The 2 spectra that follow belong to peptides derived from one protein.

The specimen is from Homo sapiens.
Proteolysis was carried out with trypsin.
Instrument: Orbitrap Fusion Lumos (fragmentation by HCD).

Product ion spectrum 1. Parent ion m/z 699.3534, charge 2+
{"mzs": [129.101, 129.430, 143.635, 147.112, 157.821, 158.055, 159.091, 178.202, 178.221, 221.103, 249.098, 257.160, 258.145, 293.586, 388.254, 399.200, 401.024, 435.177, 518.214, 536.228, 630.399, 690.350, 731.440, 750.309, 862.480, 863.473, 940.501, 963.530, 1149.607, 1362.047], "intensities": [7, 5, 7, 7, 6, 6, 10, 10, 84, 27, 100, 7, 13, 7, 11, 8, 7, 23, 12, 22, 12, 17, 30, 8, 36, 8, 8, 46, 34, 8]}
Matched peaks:
147.112  y1+
388.254  y3+
630.399  y4+
731.440  y5+
862.480  y6+
963.530  y7+
1149.607  y8+
249.098  b2+
435.177  b3+
536.228  b4+
129.101  y1-H2O+
257.160  y2-H2O+
258.145  y2-NH3+
518.214  b4-H2O+
750.309  b6-H2O+
221.103  a2+
690.350  p-H2O++
159.091  immonium W
First choice: (pyro)-QHWTMTK(gg)IQK
Estimated probability: 0.99

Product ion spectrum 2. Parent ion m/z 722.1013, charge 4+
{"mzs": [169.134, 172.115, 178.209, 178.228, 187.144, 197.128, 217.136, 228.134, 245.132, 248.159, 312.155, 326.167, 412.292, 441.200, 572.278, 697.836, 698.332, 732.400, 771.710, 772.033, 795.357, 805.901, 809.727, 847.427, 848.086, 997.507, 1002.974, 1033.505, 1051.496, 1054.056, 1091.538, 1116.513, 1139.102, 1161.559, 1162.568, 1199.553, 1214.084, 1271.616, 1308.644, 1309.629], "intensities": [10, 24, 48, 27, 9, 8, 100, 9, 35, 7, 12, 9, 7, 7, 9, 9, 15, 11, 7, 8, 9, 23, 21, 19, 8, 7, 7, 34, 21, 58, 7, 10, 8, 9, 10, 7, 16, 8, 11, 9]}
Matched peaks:
248.159  y2+
732.400  y6+
847.427  y7+
1033.505  y8+
1161.559  y9+
1308.644  y10+
1002.974  y15++
1051.496  y16++
1214.084  y19++
809.727  y19+++
1271.616  y20++
245.132  b2+
572.278  y9-H2O++
217.136  a2+
169.134  internal PV-CO
197.128  internal PV
228.134  internal LN
312.155  internal VDP
441.200  internal DPVE
1162.568  y9+ 13C
First choice: MIVDPVEPHGEMK(gg)FQWDLNAWTK
Estimated probability: 0.99

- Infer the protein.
  Transcription intermediary factor 1-beta (TRIM28, Q13263).

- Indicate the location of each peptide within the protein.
  QHWTMTKIQK (331-340), MIVDPVEPHGEMKFQWDLNAWTK (378-400).

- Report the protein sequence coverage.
  33/835 residues (4%).